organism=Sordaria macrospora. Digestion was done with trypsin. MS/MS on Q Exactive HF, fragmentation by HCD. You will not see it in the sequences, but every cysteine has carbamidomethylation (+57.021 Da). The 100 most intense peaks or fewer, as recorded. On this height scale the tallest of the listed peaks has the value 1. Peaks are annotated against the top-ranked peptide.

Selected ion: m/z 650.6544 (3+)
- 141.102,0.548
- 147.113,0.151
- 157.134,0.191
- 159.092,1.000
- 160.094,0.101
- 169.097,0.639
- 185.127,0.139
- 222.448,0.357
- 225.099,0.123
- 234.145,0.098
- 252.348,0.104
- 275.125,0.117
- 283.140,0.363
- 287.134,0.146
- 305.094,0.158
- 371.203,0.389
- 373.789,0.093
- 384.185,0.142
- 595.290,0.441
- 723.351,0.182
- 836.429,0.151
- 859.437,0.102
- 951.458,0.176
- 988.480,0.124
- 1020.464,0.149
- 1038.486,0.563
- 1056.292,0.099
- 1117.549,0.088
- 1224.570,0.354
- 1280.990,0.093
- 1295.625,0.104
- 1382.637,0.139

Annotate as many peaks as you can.
141.102 [a2], 147.113 [y1], 159.092 [imm(W)], 160.094 [imm(W) isotope], 169.097 [b2], 225.099 [int SH], 234.145 [y2], 275.125 [int HH], 283.140 [int PAN], 287.134 [int ANT], 371.203 [y3], 384.185 [int PANT], 595.290 [y5], 723.351 [y6], 836.429 [y7], 951.458 [y8], 1020.464 [y9-H2O], 1038.486 [y9], 1224.570 [y10], 1295.625 [y11], 1382.637 [y12]

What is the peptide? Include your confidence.
APANTLSAWSDLQSHHSK
Match probability: 0.99

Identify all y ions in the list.
y1, y2, y3, y5, y6, y7, y8, y9, y10, y11 and y12.

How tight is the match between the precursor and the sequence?
Taking 650.6537 as the calculated m/z, the error equals +1.1 ppm.

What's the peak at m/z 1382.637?
That's y12 at m/z 1382.637, in other words the last 12 residues (SAWSDLQSHHSK), charge 1+.

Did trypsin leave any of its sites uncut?
None.